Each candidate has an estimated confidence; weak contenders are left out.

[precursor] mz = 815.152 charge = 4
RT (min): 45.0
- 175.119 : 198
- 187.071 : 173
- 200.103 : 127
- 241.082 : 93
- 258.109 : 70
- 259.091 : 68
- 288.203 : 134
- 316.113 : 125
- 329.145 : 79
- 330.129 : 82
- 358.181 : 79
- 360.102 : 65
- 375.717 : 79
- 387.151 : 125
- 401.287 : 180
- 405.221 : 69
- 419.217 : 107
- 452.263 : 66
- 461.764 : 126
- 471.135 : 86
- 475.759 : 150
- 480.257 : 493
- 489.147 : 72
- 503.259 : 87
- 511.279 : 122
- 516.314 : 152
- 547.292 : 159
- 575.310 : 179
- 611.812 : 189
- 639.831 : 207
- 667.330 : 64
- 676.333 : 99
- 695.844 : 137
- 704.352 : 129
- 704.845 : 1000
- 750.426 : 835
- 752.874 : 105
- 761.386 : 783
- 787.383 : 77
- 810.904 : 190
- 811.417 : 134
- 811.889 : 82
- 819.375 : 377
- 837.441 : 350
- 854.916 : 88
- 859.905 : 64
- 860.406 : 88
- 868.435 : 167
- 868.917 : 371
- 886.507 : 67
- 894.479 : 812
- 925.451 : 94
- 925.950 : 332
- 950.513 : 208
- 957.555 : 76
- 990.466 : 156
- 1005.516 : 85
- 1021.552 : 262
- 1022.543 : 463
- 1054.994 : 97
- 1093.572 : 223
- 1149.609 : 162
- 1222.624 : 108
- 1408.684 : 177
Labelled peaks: y1 (175.119), internal GE (187.071), internal AQ (200.103), internal EE-H2O (241.082), internal QE (258.109), internal EE (259.091), y2 (288.203), internal GEE (316.113), internal AQE (329.145), internal DDV (330.129), internal PM[Oxidation]I (358.181), internal EDD (360.102), y6++ (375.717), internal QEE (387.151), y3 (401.287), b7++ (419.217), a4 (452.263), b8++ (475.759), b4 (480.257), internal EEDD (489.147), y9-NH3++ (503.259), b9++ (511.279), y4 (516.314), y10++ (547.292), b10++ (575.310), y11++ (611.812), b11++ (639.831), y12-H2O++ (667.330), y12++ (676.333), b12-NH3++ (695.844), b12++ (704.352), y13++ (704.845), y6 (750.426), y14-NH3++ (752.874), y14++ (761.386), b14++ (819.375), b15-H2O++ (859.905), b15-NH3++ (860.406), y16++ (868.435), b15++ (868.917), y8 (894.479), b16++ (925.451), y17++ (925.950), b8 (950.513), b9-CH4SO (957.555), y18++ (990.466), y9-NH3 (1005.516), b9 (1021.552), y9 (1022.543), y19++ (1054.994), y10 (1093.572), b10 (1149.609), y11 (1222.624), y13 (1408.684)
Best match: DKVHPM[Oxidation]ILAQEEDDVLGEEAQGSPHDIIR, probability 0.99
Mods: oxidation on M6 | Taxon: Homo sapiens | Residues the ladder does not order: D1-H4, P5-I7, G22-S23, P24-H25

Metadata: Taxon: Homo sapiens. The digesting enzyme was trypsin. The fragments were produced by HCD.